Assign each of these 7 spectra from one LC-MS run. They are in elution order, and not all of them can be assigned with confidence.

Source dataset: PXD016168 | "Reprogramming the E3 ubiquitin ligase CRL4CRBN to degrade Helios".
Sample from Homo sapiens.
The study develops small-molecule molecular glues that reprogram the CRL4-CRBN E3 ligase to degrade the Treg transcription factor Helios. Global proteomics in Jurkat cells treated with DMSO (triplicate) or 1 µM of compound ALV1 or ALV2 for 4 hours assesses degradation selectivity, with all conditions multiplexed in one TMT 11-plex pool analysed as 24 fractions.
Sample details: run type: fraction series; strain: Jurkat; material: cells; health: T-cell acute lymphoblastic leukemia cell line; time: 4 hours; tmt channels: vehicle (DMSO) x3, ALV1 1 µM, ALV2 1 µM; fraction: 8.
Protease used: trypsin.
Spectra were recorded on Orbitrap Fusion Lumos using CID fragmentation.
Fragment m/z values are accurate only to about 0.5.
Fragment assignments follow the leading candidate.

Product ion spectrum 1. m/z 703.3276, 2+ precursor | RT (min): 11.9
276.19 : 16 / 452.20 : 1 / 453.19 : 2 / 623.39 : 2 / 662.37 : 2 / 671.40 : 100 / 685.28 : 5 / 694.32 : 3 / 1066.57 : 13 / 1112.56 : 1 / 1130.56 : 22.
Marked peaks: y2 = 276.19, b3 = 623.39, precursor-H2O 2+ = 694.32, b8-H2O = 1112.56, b8 = 1130.56
Candidates: {"(tmt)-TYEM(ox)SASDTR": 0.60}

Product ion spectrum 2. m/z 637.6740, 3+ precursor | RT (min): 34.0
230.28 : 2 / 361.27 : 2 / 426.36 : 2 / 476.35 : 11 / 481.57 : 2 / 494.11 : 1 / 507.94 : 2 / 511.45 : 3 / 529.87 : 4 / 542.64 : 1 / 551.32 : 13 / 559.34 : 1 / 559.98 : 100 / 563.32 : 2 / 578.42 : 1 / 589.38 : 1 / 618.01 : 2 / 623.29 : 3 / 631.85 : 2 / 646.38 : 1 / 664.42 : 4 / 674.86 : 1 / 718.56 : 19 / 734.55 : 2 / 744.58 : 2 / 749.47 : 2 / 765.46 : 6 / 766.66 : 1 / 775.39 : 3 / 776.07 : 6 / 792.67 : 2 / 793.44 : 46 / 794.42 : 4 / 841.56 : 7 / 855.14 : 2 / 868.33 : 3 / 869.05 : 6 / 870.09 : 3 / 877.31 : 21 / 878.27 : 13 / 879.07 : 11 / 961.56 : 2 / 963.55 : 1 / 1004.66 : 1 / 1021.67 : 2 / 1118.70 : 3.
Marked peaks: y11 2+ = 718.56
Candidates: {"(tmt)-SASPHAAYYGVSDK(tmt)": 0.45}

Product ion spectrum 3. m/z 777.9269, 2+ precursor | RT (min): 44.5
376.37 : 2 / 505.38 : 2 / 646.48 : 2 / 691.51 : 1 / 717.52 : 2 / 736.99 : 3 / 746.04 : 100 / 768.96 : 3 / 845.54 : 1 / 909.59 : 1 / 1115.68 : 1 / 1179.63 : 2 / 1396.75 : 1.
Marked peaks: y1 = 376.37, y2 = 505.38, b4 = 646.48, y4 = 691.51, b5 = 717.52, precursor-H2O 2+ = 768.96, y6 = 909.59, b9 = 1179.63
Candidates: {"(tmt)-SLSEAM(ox)SVEK(tmt)": 0.90}

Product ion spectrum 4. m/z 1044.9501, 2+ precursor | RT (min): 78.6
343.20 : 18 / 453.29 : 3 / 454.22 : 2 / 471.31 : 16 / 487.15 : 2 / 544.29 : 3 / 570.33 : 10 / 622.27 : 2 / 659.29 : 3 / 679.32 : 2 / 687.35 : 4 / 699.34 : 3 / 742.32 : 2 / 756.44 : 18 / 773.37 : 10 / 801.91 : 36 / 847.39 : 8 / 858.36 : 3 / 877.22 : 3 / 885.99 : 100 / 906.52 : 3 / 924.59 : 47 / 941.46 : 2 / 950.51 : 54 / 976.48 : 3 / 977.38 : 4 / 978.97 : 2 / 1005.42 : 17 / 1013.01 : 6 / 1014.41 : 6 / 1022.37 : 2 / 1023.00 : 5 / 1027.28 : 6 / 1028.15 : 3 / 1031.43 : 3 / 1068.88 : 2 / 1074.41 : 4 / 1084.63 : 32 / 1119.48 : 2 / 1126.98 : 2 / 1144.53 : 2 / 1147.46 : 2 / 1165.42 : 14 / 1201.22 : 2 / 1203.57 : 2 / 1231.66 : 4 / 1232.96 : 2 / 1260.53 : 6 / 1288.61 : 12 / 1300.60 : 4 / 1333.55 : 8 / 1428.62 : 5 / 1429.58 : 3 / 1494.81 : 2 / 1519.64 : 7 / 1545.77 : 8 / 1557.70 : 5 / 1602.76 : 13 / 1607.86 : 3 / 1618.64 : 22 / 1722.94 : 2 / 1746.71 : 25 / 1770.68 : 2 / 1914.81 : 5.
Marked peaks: y3 = 343.20, y4-H2O = 453.29, y4 = 471.31, b4 = 487.15, b5 = 544.29, y5 = 570.33, y6 = 699.34, y7 = 756.44, a7 or y14 2+ = 773.37, y15 2+ = 801.91, b8 = 858.36, y17 2+ = 885.99, y9-H2O = 906.52, y9 = 924.59, y18-H2O 2+ = 941.46, y18 2+ = 950.51, a9 = 977.38, b9 = 1005.42, y10 = 1084.63, b10-H2O = 1147.46, b10 = 1165.42, y11 = 1231.66, y12 = 1288.61, b12 = 1333.55, b14 = 1519.64, y14 = 1545.77, y15 = 1602.76, b15 = 1618.64, b16 = 1746.71, b18 = 1914.81
Candidates: {"(ac)-M(ox)EPAGPC(cam)GFC(cam)PAGEVQPAR": 0.99}

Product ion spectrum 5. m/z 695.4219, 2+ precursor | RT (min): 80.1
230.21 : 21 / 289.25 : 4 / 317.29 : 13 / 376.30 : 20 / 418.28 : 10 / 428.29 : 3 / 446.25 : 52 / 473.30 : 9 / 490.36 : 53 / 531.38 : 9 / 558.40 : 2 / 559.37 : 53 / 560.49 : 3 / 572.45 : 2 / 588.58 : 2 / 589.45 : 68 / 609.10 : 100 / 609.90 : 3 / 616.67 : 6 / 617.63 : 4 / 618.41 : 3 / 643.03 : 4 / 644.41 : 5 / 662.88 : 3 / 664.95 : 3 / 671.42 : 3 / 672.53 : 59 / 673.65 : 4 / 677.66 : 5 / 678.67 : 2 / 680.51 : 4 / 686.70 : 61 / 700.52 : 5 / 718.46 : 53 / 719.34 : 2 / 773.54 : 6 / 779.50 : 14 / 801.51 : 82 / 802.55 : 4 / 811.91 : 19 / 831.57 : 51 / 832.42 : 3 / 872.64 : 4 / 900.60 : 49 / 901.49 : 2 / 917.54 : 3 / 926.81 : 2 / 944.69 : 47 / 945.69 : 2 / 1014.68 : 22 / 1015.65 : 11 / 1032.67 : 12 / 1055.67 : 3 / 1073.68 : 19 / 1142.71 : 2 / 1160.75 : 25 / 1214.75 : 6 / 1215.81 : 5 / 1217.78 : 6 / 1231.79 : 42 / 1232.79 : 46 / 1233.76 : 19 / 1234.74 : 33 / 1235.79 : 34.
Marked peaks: a1 = 289.25, b1 = 317.29, y1 = 376.30, a2 = 418.28, b2-H2O = 428.29, b2 = 446.25, y2-NH3 = 473.30, y2 = 490.36, a3 = 531.38, b3 = 559.37, b3 M+1 = 560.49, y3-NH3 = 572.45, y3 = 589.45, b4 = 672.53, b4 M+1 = 673.65, precursor-H2O 2+ = 686.70, y4-H2O = 700.52, y4 = 718.46, y4 M+1 = 719.34, a5 = 773.54, b5 = 801.51, b5 M+1 = 802.55, y5 = 831.57, y5 M+1 = 832.42, a6 = 872.64, b6 = 900.60, b6 M+1 = 901.49, y6 = 944.69, y6 M+1 = 945.69, b7 = 1014.68, b7 M+1 = 1015.65, y7-H2O = 1055.67, y7 = 1073.68
Candidates: {"(tmt)-SELLEVNK(tmt)": 0.99}

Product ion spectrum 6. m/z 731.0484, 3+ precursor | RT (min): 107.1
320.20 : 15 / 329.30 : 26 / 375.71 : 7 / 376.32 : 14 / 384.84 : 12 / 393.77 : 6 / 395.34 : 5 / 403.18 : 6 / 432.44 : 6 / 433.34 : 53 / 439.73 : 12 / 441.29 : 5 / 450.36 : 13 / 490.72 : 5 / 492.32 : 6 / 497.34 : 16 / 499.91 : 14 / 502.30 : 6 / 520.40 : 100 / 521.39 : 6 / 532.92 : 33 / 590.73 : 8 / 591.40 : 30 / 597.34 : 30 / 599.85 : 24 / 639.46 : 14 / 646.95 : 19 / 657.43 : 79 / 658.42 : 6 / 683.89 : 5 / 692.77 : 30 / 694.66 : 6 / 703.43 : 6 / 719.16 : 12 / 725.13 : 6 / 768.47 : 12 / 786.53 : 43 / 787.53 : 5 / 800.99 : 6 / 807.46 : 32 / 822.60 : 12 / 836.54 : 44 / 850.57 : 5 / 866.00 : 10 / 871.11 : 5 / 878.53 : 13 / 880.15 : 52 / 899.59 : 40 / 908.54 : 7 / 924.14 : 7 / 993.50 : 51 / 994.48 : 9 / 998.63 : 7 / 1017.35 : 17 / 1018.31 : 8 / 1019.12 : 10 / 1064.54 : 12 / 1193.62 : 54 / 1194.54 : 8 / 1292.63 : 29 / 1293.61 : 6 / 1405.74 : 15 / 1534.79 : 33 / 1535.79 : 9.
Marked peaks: y4 2+ = 329.30, y1 = 376.32, y5 2+ = 393.77, y2 = 433.34, b6 2+ = 439.73, y6 2+ = 450.36, b2 = 492.32, b7 2+ = 497.34, y7 2+ = 499.91, y3-H2O = 502.30, y3 = 520.40, y3 M+1 = 521.39, b8 2+ = 532.92, b3 = 591.40, b9 2+ = 597.34, y9 2+ = 599.85, y4-H2O = 639.46, b10 2+ = 646.95, y4 = 657.43, y4 M+1 = 658.42, y11-H2O 2+ = 683.89, y11 2+ = 692.77, b11 2+ = 703.43, precursor-H2O 3+ = 725.13, y5 = 786.53, y5 M+1 = 787.53, y13 2+ = 800.99, b5 = 807.46, b13 2+ = 836.54, b14-H2O 2+ = 871.11, b6 = 878.53, b14 2+ = 880.15, y6 = 899.59, b15 2+ = 908.54, y15 2+ = 924.14, b7 = 993.50, b7 M+1 = 994.48, y7 = 998.63, b8 = 1064.54, b9 = 1193.62, b9 M+1 = 1194.54, b10 = 1292.63, b10 M+1 = 1293.61, b11 = 1405.74, b12 = 1534.79, b12 M+1 = 1535.79
Candidates: {"(tmt)-DFVTDADAEVLEHSGK(tmt)": 0.99}

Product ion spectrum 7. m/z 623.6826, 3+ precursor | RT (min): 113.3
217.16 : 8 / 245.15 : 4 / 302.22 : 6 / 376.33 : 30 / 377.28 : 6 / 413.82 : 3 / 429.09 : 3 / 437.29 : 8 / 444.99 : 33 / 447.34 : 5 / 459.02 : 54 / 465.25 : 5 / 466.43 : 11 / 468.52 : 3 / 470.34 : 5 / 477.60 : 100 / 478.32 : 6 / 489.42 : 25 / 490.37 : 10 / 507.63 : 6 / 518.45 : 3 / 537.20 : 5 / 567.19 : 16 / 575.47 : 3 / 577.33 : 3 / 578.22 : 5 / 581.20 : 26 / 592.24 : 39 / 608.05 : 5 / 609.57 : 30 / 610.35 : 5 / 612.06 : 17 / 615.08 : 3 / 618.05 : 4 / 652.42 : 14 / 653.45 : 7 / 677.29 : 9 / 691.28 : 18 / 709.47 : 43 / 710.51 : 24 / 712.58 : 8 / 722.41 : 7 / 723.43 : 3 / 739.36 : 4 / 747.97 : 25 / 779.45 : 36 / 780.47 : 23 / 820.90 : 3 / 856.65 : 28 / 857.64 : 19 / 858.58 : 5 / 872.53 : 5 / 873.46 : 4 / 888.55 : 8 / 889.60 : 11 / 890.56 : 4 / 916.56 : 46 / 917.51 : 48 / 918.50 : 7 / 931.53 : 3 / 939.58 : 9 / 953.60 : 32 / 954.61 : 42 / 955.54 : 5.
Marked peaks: y1 = 376.33, y1 M+1 = 377.28, b6 2+ = 459.02, y6 2+ = 477.60, y2 = 489.42, y2 M+1 = 490.37, b8 2+ = 581.20, b9 2+ = 609.57, y3 = 652.42, y3 M+1 = 653.45, b10 2+ = 691.28, y4 = 709.47, y4 M+1 = 710.51, b4 = 722.41, b4 M+1 = 723.43, b5 = 779.45, b5 M+1 = 780.47, y5 = 856.65, y5 M+1 = 857.64, b6 = 916.56, y6 = 953.60
Candidates: {"(tmt)-YSELGHPFGYLK(tmt)": 0.99}